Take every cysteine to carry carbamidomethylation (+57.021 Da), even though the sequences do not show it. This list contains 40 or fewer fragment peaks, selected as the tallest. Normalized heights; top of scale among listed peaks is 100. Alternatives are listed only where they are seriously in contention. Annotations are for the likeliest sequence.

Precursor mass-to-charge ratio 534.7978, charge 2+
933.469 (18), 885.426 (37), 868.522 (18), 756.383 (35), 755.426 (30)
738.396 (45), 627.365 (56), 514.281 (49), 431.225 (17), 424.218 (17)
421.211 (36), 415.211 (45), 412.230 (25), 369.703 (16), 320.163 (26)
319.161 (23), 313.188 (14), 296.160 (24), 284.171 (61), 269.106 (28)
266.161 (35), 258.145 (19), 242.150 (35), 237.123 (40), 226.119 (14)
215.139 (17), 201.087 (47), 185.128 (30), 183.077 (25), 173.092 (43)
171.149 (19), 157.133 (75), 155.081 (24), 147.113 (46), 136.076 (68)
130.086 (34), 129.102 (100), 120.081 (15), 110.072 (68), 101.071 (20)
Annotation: 147.113: y1 +K; 284.171: y2 +H; 415.211: y3 +M; 514.281: y4 +V; 627.365: y5 +I; 755.426: y6 +Q; 201.087: b2 +EA; 129.102: y1-18; 130.086: y1-17; 266.161: y2-18; 738.396: y6-17; 369.703: y6-17^2; 183.077: b2-18; 296.160: b3-18; 424.218: b4-18; 173.092: a2; 157.133: int. AL-28; 185.128: int. AL; 242.150: int. LQ; 269.106: int. MH; 313.188: int. ALQ; 101.071: immonium Q; 110.072: immonium H
First choice: EALQIVMHK
Confidence: 99%
Modified residues: none
Molecular formula: C47H81N13O13S
Matched intensity: 68%
Source protein: Arginine biosynthesis bifunctional protein ArgJ (argJ, A0AAI8QI19)
Location: 256-264
Taxon: Helicobacter cinaedi
Precursor neutral mass: 1067.581 Da

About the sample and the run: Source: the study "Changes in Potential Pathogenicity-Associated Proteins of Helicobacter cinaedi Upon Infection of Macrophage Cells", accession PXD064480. The biological source of the sample is Helicobacter cinaedi CCUG 18818 = ATCC BAA-847. Sample conditions: strain: ATCC BAA-847. Protease for the digest: trypsin. Measurements were performed with Q Exactive HF as the instrument.